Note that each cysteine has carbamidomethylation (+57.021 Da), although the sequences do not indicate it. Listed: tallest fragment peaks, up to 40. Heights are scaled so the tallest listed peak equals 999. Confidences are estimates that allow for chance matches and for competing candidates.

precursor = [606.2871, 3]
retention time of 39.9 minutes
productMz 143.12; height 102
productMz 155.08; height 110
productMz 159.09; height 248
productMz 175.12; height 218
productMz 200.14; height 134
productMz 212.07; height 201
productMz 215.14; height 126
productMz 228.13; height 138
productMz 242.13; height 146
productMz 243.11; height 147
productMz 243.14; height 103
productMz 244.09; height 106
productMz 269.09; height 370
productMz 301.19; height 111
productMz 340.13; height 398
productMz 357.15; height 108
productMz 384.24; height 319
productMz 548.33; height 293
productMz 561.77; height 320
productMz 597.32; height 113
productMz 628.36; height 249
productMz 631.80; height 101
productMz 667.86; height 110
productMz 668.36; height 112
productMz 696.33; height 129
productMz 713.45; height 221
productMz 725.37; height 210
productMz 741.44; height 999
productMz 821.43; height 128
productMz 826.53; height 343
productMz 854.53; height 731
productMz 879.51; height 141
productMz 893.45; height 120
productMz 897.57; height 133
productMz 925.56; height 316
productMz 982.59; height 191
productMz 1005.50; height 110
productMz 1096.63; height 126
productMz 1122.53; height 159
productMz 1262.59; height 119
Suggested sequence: GVERHEIWDWTFQN
Confidence: 60%
Alternative assignments: none in contention
Measured neutral mass: 1815.839 Da
Labelled peaks: 159.09 [imm W], 244.09 [y2-17], 561.77 [b9^2], 696.33 [b11-18^2], 821.43 [b7], 1122.53 [b9]

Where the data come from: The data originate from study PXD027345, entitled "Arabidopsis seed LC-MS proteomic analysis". The origin of the sample is Arabidopsis thaliana. Conditions of this sample: strain: Columbia-0; material: germinating seeds; genotype: wild type; extract: total protein, chloroform/methanol precipitation, tryptic digest. Proteins were proteolysed with trypsin. Fragmentation: HCD; instrument: Q Exactive HF.